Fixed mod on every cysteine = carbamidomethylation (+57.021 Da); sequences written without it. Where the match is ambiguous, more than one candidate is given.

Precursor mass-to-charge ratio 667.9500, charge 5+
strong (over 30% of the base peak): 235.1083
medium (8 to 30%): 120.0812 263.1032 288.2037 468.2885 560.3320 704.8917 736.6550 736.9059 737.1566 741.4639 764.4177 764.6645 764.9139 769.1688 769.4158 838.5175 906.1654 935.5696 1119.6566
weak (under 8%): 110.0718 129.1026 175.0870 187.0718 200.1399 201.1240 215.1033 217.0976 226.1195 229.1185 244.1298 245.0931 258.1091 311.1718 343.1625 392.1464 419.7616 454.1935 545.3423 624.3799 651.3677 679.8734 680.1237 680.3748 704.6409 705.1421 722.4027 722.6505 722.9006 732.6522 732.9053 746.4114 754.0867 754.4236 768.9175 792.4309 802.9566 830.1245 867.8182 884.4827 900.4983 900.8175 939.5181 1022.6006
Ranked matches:
1. DFEGAVDLLDKLN(deam)HYLEDKPSPPPVKELR (prob. 0.90)
2. DFEGAVDLLDKLNHYLEDKPSPPPVKELR isolated at M+1 (prob. 0.05)
The 1 Da shift has two readings: isotope or deamidation.
Modifications: deamidation on N13
Error: +1.5 ppm
From protein: Exocyst complex component 8 (EXOC8, Q8IYI6)
Position in protein: 352-380
Peak annotations, assuming the first: a2+ at 235.1083, y8++ at 468.2885, b2+ at 263.1032, y7+ at 838.5175, y6+ at 741.4639, Imm-F at 120.0812, y10+ at 1119.6566, y2+ at 288.2037, y8+ at 935.5696, y10++ at 560.3320, y14++ at 802.9566, y7++ at 419.7616, y15++ at 884.4827, y19+++ at 754.4236, internal EGA at 258.1091, y11++ at 624.3799, y24+++ at 939.5181, internal DL-CO at 201.1240, b3+ at 392.1464, b2-H2O+ at 245.0931, Imm-H at 110.0718, y13++ at 746.4114, y9+ at 1022.6006, y4+ at 545.3423, internal DL at 229.1185, internal EG at 187.0718, internal GAVD at 343.1625, internal DK at 244.1298, internal VD at 215.1033

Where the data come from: Sample origin: Homo sapiens. Protease used: trypsin. Fragmented by HCD.